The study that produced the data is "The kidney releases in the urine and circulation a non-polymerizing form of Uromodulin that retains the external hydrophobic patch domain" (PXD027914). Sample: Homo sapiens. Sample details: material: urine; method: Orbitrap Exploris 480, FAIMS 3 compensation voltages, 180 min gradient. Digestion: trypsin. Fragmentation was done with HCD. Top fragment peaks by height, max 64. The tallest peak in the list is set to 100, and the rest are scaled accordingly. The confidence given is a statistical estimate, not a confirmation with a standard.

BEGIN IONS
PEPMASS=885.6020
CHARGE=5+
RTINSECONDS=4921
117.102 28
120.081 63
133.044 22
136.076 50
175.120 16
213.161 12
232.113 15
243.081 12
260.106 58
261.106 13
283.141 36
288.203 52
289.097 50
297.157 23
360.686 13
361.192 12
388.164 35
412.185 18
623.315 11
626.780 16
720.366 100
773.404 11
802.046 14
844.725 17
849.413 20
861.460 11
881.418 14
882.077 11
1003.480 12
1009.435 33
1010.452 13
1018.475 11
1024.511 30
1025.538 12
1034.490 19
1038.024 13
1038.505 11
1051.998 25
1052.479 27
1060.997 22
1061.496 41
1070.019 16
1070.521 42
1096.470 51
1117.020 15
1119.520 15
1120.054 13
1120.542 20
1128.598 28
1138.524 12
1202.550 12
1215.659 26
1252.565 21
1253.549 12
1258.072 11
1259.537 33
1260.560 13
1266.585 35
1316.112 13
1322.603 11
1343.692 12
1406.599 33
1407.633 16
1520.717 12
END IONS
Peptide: VC(cam)QPPPEILHGEHTPSHQDNFSPGQEVFYSC(cam)EPGYDLR
Estimated confidence: 90%
Mods: carbamidomethylation on C2 and carbamidomethylation on C31
Formula: C194H279N53O63S2
Calculated monoisotopic mass: 4422.9699 Da
Explained intensity: 50%
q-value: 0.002
Protein: Complement receptor type 1 (CR1, P17927)
Taxon: Homo sapiens
Precursor neutral mass: 4422.974 Da
Assignments:
120.081  immonium F
133.044  immonium C(cam)
136.076  immonium Y
175.120  y1
232.113  a2
260.106  b2
283.141  int PGQ
288.203  y2
289.097  int C(cam)Q
360.686  y6++
388.164  b3
412.185  int PGQE
623.315  y5
720.366  y6
849.413  y7
881.418  b16-H2O++
1009.435  y8
1096.470  y9
1202.550  b21-NH3++
1259.537  y10
1322.603  b24-H2O++
1406.599  y11